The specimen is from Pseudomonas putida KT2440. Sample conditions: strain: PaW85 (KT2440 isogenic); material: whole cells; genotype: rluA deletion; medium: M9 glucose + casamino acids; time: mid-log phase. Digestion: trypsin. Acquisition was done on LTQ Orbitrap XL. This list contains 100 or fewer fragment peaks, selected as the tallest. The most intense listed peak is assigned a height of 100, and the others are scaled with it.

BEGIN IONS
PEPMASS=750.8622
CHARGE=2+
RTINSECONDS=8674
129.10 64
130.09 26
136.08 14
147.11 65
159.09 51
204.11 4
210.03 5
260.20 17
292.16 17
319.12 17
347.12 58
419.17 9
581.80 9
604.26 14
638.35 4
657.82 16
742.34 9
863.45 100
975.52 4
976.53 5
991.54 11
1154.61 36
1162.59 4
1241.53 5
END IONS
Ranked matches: {"WC[+57.0215]YKPYDDLIK": 0.75, "WC[+57.0215]YKPYDDIIK": 0.25}
I/L variants: identical fragment masses.
Measured neutral mass: 1499.710 Da
Identified fragments for the first candidate:
* 147.11 = y1
* 260.20 = y2
* 863.45 = y7
* 991.54 = y8
* 1154.61 = y9
* 657.82 = y10++
* 347.12 = b2
* 1241.53 = b9
* 129.10 = y1-H2O
* 130.09 = y1-NH3
* 319.12 = a2
* 742.34 = precursor-NH3++
* 292.16 = int YK
* 604.26 = int PYDDL
* 136.08 = Imm-Y
* 159.09 = Imm-W